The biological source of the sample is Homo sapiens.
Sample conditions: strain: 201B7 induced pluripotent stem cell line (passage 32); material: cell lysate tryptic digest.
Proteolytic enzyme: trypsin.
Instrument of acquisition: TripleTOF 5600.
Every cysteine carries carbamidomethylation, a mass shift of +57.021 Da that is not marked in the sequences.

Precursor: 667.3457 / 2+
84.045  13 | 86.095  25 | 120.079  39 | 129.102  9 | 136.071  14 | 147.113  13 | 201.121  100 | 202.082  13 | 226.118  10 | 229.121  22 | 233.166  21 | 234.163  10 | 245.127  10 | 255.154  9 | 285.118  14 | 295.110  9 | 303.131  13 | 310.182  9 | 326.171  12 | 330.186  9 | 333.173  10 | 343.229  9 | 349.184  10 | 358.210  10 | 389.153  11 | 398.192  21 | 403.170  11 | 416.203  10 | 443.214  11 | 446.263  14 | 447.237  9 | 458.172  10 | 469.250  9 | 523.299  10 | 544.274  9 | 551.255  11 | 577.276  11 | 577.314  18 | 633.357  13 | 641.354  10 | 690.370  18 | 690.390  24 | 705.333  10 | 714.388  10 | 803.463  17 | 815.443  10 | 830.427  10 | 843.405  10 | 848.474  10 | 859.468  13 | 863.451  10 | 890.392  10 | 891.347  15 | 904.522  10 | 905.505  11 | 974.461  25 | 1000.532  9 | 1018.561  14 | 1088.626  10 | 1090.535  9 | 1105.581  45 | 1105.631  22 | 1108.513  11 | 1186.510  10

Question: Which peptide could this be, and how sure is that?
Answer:
1. DISNTLIMLADK | almost certain

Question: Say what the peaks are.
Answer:
86.095	immonium L/I
129.102	y1-H2O
147.113	y1
201.121	a2
229.121	b2
285.118	int SNT-H2O
303.131	int SNT
333.173	y3
446.263	y4
690.390	y6
803.463	y7
904.522	y8
1000.532	y9-H2O
1018.561	y9
1105.581	y10

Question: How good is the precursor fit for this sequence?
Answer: Calculation gives m/z 667.3552, hence an error of -14.3 ppm.